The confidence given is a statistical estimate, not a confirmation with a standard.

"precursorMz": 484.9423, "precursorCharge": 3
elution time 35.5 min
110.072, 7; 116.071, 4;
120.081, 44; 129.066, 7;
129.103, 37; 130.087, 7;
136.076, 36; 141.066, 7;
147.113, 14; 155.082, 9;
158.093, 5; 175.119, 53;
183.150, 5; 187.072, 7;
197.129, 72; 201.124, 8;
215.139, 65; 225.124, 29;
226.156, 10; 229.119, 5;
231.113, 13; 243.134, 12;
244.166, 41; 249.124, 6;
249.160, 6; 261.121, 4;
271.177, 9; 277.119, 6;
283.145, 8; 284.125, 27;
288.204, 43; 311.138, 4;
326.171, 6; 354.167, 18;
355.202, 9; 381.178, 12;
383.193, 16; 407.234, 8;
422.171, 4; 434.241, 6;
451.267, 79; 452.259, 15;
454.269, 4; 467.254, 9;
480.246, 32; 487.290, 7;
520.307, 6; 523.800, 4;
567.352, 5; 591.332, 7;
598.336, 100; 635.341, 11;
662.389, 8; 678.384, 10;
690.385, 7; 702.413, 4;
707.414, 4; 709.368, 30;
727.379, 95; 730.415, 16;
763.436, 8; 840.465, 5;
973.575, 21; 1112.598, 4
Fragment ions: y1 = 147.113 | y2 = 244.166 | y3 = 407.234 | y5 = 635.341 | y6 = 763.436 | y8 = 973.575 | y8++ = 487.290 | y12++ = 678.384 | b4 = 381.178 | b5 = 480.246 | b7 = 690.385 | b9++ = 467.254 | b10++ = 523.800 | y1-H2O = 129.103 | y1-NH3 = 130.087 | y2-H2O = 226.156 | a7 = 662.389 | imm Y = 136.076
Putative peptide: PPGEVPLKDIYPK
Confidence: 0.99
Molecular formula: C69H109N15O19
Calculated monoisotopic mass: 1451.8024 Da
Error: +1.8 ppm
Intensity explained: 24%
Backbone bonds with an ion: 9 of 12
Organism: Homo sapiens
Termini: one end was not made by the enzyme

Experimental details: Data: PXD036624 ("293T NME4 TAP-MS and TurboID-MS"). This one is from Homo sapiens. Sample details: strain: HEK293T; material: cells; treatment: bait: NME4. The digest was prepared with trypsin. Fragmentation: HCD; instrument: Q Exactive HF.